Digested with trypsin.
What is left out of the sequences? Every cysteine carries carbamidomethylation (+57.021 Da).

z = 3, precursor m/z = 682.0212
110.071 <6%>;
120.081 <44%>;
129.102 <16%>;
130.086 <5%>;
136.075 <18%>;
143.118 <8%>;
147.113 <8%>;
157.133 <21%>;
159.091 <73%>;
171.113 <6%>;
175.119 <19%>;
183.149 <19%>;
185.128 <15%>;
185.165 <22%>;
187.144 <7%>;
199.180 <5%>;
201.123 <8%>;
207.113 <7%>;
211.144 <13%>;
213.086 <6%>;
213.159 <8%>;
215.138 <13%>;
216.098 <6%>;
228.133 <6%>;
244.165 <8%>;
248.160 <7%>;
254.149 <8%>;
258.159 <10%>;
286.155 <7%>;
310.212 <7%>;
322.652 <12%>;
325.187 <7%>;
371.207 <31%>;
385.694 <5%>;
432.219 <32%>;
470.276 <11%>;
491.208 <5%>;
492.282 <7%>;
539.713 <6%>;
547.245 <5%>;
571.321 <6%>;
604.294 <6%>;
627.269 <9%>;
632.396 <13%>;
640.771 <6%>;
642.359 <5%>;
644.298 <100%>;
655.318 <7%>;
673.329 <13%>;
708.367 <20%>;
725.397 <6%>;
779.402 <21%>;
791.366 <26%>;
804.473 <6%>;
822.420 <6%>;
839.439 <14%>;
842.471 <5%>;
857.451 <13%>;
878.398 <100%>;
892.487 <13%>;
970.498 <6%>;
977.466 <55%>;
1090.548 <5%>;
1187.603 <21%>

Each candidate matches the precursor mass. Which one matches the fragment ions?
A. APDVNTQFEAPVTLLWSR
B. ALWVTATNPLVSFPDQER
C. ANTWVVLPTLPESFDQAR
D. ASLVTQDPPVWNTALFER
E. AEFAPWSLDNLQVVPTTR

It's B: ALWVTATNPLVSFPDQER. In terms of matched b and y ions, the counts are 1 for A, 16 for B, 1 for C, 1 for D and 1 for E.

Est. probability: 99%
Marked peaks: y7 = 878.398, y5 = 644.298, immonium W = 159.091, y8 = 977.466, immonium F = 120.081, y3 = 432.219, b3 = 371.207, y6 = 791.366, internal LV-CO = 185.165, a2 = 157.133, y10 = 1187.603, y1 = 175.119, internal PL-CO = 183.149, b2 = 185.128, b8-H2O = 839.439, b8 = 857.451, internal PL = 211.144, y5²⁺ = 322.652, b4 = 470.276, internal WV-CO = 258.159, y5-NH3 = 627.269, internal LV = 213.159, internal VT = 201.123, internal WV = 286.155, internal NPL = 325.187, internal PLV = 310.212, internal TN = 216.098, b7-H2O = 725.397, b5 = 571.321, internal PD = 213.086, y4 = 547.245, b6 = 642.359, y9 = 1090.548